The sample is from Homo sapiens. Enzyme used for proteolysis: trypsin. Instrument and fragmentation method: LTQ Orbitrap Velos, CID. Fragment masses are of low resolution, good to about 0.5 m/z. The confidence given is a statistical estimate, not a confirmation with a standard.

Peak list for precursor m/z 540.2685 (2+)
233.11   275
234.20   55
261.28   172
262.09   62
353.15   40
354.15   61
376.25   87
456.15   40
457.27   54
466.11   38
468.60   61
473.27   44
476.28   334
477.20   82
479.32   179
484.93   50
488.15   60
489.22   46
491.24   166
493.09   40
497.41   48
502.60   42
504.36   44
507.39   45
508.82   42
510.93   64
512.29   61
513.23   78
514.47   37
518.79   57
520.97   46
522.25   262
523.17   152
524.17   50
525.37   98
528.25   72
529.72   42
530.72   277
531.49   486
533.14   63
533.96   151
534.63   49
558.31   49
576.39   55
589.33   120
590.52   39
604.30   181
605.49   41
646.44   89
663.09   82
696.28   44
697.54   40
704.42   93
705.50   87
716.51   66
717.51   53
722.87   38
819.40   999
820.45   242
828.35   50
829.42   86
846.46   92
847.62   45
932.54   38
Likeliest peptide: M(+15.99)LNQTTLDK - firm, 98%
Modifications: oxidation on M1; Elemental formula: C44H78N12O17S; Error: -9.6 ppm; Matched intensity: 42%; Bonds covered: 3 of 8; Measured neutral mass: 1078.522 Da; Order not fixed by the main ion series: N3-T5, T6-K9
Peaks accounted for: 233.11: a2, 261.28: b2, 476.28: y4, 477.20: y4+i, 531.49: precursor-H2O^2, 604.30: b5, 605.49: b5+i, 819.40: y7, 820.45: y7+i, 932.54: y8